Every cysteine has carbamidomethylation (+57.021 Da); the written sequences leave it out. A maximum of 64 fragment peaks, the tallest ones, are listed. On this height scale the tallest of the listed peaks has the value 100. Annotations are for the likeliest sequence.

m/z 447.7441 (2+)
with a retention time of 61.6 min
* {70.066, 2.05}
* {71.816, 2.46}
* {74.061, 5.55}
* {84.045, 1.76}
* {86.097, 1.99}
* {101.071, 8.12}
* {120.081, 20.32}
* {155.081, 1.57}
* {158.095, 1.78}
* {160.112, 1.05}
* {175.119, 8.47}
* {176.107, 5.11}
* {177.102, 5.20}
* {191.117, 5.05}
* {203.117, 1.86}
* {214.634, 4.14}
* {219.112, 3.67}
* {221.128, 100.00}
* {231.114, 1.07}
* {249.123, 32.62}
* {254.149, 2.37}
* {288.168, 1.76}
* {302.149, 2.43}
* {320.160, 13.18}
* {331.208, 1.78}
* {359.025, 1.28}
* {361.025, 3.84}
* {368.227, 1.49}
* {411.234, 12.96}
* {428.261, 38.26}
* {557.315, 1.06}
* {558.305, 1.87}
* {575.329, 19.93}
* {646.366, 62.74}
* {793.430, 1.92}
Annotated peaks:
175.119: y1
331.208: y3
428.261: y4
214.634: y4²⁺
575.329: y5
288.168: y5²⁺
646.366: y6
793.430: y7
249.123: b2
320.160: b3
158.095: y1-NH3
411.234: y4-NH3
558.305: y5-NH3
231.114: b2-H2O
302.149: b3-H2O
74.061: a1
221.128: a2
155.081: int PG
191.117: int FA-CO
219.112: int FA
254.149: int PGV
70.066: immonium P
120.081: immonium F
Ranking:
* TFAFPGVR | 0.99
Mass error: -2.6 ppm
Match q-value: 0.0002
Observed mass: 893.474 Da

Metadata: Material from Segatella baroniae B14 was analysed. Experimental condition: strain: B14; material: cells; medium: M2-B. Protease: trypsin. Fragmentation: HCD; instrument: Q Exactive HF.